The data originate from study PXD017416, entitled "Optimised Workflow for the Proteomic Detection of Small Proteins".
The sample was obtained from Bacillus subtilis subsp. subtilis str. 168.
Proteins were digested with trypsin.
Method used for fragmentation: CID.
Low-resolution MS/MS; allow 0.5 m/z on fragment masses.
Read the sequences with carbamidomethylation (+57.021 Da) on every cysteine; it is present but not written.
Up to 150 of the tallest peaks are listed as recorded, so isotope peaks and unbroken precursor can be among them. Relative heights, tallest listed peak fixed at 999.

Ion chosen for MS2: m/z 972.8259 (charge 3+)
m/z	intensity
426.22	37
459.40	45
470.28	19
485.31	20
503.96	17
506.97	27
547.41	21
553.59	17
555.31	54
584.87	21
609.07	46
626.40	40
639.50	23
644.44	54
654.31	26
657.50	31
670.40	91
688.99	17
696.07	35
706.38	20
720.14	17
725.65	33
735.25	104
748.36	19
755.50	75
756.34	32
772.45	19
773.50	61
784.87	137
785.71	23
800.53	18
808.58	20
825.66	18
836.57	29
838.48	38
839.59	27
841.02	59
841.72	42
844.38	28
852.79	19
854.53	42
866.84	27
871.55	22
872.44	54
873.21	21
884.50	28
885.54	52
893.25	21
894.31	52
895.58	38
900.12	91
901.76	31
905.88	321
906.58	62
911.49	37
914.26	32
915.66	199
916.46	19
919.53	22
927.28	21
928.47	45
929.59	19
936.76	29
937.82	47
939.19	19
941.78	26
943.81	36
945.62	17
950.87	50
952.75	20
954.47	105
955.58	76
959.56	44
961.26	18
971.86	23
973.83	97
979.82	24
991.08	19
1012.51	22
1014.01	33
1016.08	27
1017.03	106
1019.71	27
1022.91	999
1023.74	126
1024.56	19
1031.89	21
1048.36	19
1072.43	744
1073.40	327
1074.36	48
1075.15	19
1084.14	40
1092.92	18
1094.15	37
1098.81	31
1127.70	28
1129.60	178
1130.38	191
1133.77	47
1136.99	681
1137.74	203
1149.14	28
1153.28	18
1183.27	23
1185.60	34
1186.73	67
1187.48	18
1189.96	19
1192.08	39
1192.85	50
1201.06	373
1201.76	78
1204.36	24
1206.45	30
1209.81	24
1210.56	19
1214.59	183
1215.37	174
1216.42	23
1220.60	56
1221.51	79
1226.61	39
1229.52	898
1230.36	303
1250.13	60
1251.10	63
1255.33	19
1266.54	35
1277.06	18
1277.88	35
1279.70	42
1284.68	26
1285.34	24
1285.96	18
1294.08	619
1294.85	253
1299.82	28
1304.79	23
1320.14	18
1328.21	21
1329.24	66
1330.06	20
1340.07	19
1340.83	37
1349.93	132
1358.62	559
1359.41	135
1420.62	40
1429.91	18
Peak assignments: 1022.91 (y19++), 1229.52 (y23++), 1072.43 (y20++), 1136.99 (y21++), 1294.08 (y24++), 1358.62 (y25++), 1201.06 (y22++), 905.88 (y17++), 1129.60 (b21++), 784.87 (y15++), 1349.93 (y25-H2O++), 735.25 (y14++), 872.44 (b8+), 959.56 (b9+), 1340.83 (y13+), 1012.51 (y10+)
Likeliest peptide: SLEEGQEVSFEIVEGN[Deamidated]RGPQASNVVKL (75%) or SLEEGQEVSFEIVEGNRGPQ[Deamidated]ASNVVKL (15%) or other (10%)
The doubt is over which residue is modified.
Species: Bacillus subtilis